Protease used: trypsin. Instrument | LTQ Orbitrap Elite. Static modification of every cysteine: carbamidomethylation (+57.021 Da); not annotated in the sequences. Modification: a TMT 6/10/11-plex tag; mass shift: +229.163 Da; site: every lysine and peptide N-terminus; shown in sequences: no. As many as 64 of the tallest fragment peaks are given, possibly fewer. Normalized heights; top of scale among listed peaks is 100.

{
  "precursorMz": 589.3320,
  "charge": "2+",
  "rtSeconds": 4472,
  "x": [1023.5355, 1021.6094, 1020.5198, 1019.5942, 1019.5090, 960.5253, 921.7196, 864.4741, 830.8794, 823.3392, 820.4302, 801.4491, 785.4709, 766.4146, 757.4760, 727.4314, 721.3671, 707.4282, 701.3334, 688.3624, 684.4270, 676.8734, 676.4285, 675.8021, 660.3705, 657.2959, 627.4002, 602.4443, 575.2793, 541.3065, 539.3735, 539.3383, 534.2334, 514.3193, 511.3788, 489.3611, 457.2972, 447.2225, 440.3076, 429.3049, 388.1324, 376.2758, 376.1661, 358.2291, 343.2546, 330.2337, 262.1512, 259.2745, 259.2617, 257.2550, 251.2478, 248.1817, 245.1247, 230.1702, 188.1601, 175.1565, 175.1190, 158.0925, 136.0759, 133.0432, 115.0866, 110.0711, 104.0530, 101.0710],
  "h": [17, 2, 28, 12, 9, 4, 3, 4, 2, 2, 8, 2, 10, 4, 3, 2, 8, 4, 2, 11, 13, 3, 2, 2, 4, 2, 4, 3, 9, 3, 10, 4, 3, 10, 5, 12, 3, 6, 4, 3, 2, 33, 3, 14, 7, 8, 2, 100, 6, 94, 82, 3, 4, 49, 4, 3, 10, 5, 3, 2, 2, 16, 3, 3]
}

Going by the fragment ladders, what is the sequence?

With m/z 589.3320 and charge 2+, the precursor has a neutral mass of 1176.649 Da.

y ladder, starting at 19.018 for water plus a proton, read from the C-terminus:
y1 175.1190: +156.1012 = R
y2 262.1512: +87.0322 = S
y? 721.3671: +459.2159 = a gap (residues unknown)
y? 820.4302: +99.0631 = V
How far from the last y ion to MH+? 357.23 = Q with the terminal +229.16

b ladder as read from the N-terminus, with a proton (1.007) as the base:
b1 358.2291: +357.2218 = Q with the terminal +229.16
b2 457.2972: +99.0681 = V
b3 514.3193: +57.0221 = G
b4 627.4002: +113.0809 = L/I
b5 684.4270: +57.0268 = G
b6 785.4709: +101.0439 = T
Last b -> MH+ - H2O (whole peptide): 374.18 = a gap (residues unknown)

Given the precursor mass, the b ion at 785.4709 and the y ion at 262.1512 break bonds that are 131.04 apart: M

Record: peptide QVGIGTMSR, matched; mass 1176.649 Da, calculated. Note that the steps do not separate L from I.

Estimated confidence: 0.99
What each peak is: 101.0710 (immonium Q) | 104.0530 (immonium M) | 158.0925 (y1-NH3) | 175.1190 (y1) | 230.1702 (intact tag) | 245.1247 (y2-NH3) | 262.1512 (y2) | 330.2337 (a1) | 358.2291 (b1) | 376.1661 (y3-NH3) | 429.3049 (a2) | 457.2972 (b2) | 514.3193 (b3) | 534.2334 (y5-NH3) | 627.4002 (b4) | 684.4270 (b5) | 721.3671 (y7) | 757.4760 (a6) | 785.4709 (b6) | 820.4302 (y8)